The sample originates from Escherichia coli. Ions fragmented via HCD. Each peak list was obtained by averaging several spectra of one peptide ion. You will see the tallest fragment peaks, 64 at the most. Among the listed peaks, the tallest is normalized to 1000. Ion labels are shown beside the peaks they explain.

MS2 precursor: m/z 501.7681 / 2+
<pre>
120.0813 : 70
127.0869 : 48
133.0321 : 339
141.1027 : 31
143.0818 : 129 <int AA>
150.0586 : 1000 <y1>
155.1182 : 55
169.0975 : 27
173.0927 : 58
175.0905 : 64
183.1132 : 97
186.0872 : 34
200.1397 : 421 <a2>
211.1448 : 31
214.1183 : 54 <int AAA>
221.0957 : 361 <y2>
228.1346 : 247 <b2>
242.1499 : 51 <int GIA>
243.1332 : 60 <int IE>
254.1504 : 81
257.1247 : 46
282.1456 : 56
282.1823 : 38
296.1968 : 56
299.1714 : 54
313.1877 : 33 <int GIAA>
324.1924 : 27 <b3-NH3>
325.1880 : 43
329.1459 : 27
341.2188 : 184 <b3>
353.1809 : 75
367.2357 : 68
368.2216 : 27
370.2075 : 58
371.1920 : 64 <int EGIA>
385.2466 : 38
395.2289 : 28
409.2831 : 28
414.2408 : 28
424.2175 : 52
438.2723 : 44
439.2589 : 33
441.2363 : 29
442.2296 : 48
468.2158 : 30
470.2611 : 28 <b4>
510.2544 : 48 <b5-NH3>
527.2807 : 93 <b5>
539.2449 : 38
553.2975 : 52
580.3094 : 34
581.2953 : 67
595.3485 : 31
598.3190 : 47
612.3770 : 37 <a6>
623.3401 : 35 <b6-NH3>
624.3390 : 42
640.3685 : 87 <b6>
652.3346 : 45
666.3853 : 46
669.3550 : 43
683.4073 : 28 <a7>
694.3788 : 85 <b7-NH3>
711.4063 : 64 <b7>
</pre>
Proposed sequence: NLIEGIAAAM - confident
Molecular formula: C43H75N11O14S; Calculated monoisotopic mass: 1001.5216 Da; Share of listed intensity explained: 58%; From protein: Mannitol-1-phosphate 5-dehydrogenase (mtlD, P09424); Location: 323-332; Residues the ladder does not order: N1-L2